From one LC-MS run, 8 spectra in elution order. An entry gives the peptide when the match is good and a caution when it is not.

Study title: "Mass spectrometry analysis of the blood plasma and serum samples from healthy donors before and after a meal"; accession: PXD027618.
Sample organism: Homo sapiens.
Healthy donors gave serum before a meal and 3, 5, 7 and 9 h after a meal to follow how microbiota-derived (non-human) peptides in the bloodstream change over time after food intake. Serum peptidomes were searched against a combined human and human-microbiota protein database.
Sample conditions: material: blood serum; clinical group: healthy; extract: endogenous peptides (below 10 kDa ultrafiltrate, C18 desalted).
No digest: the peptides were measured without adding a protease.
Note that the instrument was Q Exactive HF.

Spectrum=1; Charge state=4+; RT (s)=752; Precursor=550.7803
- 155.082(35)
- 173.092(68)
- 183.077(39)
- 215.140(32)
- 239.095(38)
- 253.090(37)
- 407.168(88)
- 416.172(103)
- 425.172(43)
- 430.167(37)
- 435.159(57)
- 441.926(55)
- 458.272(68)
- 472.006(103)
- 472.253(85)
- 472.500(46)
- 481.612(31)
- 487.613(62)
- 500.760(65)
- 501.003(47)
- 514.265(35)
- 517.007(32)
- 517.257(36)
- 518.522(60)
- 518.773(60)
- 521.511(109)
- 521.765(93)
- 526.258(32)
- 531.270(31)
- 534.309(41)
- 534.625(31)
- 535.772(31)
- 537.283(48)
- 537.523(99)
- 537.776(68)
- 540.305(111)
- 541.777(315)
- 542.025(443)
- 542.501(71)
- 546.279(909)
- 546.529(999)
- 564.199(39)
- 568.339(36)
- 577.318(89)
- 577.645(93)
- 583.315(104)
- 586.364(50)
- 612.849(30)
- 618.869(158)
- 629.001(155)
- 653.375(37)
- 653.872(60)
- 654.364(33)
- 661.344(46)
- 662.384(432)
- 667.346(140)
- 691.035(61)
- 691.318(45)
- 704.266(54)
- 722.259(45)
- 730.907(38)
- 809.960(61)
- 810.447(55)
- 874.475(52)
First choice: EADHEGTHSTKRGHAKSRPV, probability 99%
Modified residues: none
Order not shown by the fragments: G6-T7, K11-A15, S17-R18, P19-V20
Ions assigned: {"173.092": "a2", "183.077": "b2-H2O", "215.140": "y2", "430.167": "b8-H2O++", "435.159": "b4-H2O", "441.926": "y12+++", "458.272": "y4", "472.006": "y17++++", "472.253": "y17++++ 13C", "472.500": "y17++++ 13C2", "487.613": "y13+++", "500.760": "y18++++", "518.522": "y19++++", "518.773": "y19++++ 13C", "540.305": "y15+++", "546.279": "precursor-H2O++++", "546.529": "precursor-NH3++++", "564.199": "b5-H2O", "568.339": "y10++", "583.315": "y16+++", "586.364": "y5", "618.869": "y11++", "629.001": "y17+++", "653.375": "y12-H2O++", "653.872": "y12-NH3++", "662.384": "y12++", "667.346": "y18+++", "691.035": "y19+++", "730.907": "y13++", "809.960": "y15++", "874.475": "y16++"}

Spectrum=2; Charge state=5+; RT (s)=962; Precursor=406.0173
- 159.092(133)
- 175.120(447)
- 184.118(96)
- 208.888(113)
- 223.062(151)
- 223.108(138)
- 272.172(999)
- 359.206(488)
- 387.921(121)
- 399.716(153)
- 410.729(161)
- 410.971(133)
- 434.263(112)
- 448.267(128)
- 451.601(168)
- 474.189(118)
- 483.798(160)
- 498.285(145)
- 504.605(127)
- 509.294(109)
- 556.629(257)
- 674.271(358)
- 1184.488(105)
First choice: DSRDAEPRKKQAWVSPR, probability 90%
Modified residues: none
Order not shown by the fragments: D1-D4, A5-E6, P7-V14
Ions assigned: {"159.092": "Imm-W", "175.120": "y1", "272.172": "y2", "359.206": "y3", "451.601": "y11+++", "474.189": "b4", "556.629": "b14+++", "674.271": "b6"}

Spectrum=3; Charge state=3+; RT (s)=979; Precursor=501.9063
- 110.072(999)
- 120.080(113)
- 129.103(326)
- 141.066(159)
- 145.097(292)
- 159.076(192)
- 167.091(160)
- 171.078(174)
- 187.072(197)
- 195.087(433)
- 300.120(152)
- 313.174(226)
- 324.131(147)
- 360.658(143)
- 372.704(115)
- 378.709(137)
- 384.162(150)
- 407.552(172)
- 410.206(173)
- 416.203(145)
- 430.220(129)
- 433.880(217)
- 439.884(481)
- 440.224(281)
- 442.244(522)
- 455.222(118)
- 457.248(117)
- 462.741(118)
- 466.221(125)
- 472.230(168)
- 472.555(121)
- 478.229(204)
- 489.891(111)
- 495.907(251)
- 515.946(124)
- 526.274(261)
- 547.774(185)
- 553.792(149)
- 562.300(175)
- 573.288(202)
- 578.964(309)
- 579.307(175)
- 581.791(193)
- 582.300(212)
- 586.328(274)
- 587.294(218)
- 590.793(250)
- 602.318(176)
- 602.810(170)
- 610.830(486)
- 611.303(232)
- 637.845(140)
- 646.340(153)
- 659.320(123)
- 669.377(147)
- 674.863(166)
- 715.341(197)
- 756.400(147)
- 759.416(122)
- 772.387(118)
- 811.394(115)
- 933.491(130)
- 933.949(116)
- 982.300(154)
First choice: ADHEGTHSTKRGHA, probability 90%
Modified residues: none
Order not shown by the fragments: G5-H7, T9-A14
Ions assigned: {"110.072": "Imm-H", "159.076": "a2", "187.072": "b2", "324.131": "b3", "378.709": "y7++", "439.884": "y12+++", "478.229": "y13+++", "495.907": "precursor-H2O+++", "526.274": "y10++", "581.791": "y11-H2O++", "590.793": "y11++", "659.320": "y12++", "669.377": "y6", "756.400": "y7"}

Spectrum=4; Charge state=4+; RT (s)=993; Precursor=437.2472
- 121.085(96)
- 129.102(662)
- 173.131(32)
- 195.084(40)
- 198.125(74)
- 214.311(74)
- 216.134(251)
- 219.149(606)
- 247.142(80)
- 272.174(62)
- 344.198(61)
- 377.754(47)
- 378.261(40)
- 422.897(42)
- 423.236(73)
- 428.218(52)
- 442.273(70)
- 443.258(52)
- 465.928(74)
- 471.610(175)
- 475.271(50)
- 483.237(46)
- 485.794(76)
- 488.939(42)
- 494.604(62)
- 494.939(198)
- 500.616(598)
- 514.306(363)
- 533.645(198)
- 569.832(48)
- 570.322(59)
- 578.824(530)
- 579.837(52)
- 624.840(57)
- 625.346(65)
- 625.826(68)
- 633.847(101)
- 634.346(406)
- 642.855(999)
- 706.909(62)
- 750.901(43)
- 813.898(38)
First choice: FVSKQEGSEVVKRPR, probability 99%
Modified residues: none
Order not shown by the fragments: V11-R13, P14-R15
Ions assigned: {"198.125": "SK-H2O internal", "216.134": "SK internal", "219.149": "y5+++", "247.142": "b2", "272.174": "y2", "377.754": "y6++", "442.273": "y7++", "471.610": "y12+++", "485.794": "y8++", "500.616": "y13+++", "514.306": "y9++", "533.645": "y14+++", "570.322": "y10-NH3++", "578.824": "y10++", "633.847": "y11-H2O++", "634.346": "y11-NH3++", "642.855": "y11++", "706.909": "y12++"}

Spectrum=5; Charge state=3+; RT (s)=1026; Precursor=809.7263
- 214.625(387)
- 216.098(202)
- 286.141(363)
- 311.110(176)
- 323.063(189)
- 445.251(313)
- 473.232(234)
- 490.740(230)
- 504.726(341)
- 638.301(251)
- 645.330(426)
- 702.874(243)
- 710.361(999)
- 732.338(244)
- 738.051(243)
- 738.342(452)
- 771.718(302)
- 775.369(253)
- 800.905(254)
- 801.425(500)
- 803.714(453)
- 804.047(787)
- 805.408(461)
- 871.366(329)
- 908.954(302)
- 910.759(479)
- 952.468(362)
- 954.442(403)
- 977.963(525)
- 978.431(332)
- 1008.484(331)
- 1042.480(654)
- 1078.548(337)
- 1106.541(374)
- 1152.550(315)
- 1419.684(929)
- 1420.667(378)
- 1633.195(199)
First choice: NTKESSSHHPGIAEFPSRGKSSS, probability 90%
Modified residues: none
Order not shown by the fragments: N1-T2, S5-H8, P10-I12, A13-E14, P16-S23
Ions assigned: {"216.098": "b2", "473.232": "b4", "504.726": "b9++", "638.301": "b12++", "710.361": "y14++", "738.342": "b14++", "803.714": "precursor-H2O+++", "804.047": "precursor-NH3+++", "805.408": "y8", "871.366": "b8", "952.468": "y9", "977.963": "y19++", "1042.480": "y20++", "1106.541": "y21++", "1152.550": "y11", "1419.684": "y14"}

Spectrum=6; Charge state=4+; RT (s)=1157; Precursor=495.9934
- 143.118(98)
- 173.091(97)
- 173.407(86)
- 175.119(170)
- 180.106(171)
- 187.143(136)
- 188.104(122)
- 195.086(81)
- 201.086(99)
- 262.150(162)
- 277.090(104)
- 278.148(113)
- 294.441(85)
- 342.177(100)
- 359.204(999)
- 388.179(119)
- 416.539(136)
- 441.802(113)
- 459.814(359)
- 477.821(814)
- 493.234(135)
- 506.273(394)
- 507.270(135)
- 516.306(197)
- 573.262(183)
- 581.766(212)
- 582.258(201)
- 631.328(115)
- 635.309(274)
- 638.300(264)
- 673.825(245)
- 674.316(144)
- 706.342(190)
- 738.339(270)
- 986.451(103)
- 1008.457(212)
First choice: NTKESSSHHPGIAEFPSR, probability 90%
Modified residues: none
Order not shown by the fragments: N1-H9, P10-G11
Ions assigned: {"173.091": "AE-CO internal", "175.119": "y1", "180.106": "y3++", "188.104": "a2", "201.086": "AE internal", "262.150": "y2", "342.177": "y3-NH3", "359.204": "y3", "388.179": "b11+++", "506.273": "y4", "573.262": "b11-NH3++", "581.766": "b11++", "635.309": "y5", "638.300": "b12++", "673.825": "b13++", "706.342": "y6", "738.339": "b14++", "1008.457": "b9"}

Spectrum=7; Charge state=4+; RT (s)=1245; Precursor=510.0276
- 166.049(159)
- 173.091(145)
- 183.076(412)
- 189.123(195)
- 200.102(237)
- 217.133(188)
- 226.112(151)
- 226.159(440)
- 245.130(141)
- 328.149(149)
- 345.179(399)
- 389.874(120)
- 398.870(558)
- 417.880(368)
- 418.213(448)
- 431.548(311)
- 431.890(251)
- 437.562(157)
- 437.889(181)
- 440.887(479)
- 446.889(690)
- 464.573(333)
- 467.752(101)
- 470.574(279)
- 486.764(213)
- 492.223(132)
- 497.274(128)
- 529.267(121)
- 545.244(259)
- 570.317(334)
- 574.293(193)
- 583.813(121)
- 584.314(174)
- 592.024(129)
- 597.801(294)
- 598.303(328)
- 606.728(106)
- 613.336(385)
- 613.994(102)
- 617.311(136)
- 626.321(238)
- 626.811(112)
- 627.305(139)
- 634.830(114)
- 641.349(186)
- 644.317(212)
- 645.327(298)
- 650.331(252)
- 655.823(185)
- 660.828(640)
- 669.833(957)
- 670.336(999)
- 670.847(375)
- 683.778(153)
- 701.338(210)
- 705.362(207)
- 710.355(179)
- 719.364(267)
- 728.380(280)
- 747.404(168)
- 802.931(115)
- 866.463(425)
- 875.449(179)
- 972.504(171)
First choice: AQSGPVRSGPKPFSAPKPQT, probability 90%
Modified residues: none
Order not shown by the fragments: A1-Q2, G4-K11, P16-K17, P18-T20
Ions assigned: {"183.076": "b2-NH3", "200.102": "b2", "328.149": "y3-NH3", "345.179": "y3", "486.764": "y9++", "570.317": "y5", "584.314": "y17+++", "613.336": "y18+++", "641.349": "y6", "728.380": "y7", "875.449": "y8", "972.504": "y9"}

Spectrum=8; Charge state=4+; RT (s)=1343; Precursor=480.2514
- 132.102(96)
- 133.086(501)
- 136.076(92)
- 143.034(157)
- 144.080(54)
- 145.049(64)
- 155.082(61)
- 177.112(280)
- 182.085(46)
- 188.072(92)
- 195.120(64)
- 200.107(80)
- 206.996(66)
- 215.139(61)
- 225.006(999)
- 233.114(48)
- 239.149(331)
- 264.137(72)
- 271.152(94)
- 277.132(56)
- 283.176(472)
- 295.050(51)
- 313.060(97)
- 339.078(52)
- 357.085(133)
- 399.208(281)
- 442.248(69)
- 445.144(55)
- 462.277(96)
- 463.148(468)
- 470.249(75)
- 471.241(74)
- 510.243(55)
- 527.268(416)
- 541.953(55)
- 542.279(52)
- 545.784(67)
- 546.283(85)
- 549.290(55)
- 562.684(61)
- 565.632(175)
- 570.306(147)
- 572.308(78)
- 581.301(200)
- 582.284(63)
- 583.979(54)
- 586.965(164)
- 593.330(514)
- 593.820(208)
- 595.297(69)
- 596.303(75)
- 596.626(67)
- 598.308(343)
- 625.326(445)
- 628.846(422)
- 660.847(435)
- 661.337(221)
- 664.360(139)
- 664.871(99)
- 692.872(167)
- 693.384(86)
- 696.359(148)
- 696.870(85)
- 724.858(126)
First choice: NRQAGAAGSRM(ox)NFRPGVL, probability 80% / NRQAGAAGSRMNFRP(ox)GVL, probability 10%
Ions assigned (first sequence): {"132.102": "y1", "200.107": "b3++", "264.137": "b5++", "271.152": "b2", "399.208": "b3", "470.249": "b4", "510.243": "b5-NH3", "527.268": "b5", "570.306": "a6", "593.330": "y11-CH4SO++", "596.303": "b17+++", "598.308": "b6", "625.326": "y11++", "628.846": "y12-CH4SO++", "660.847": "y12++", "696.359": "y13++"}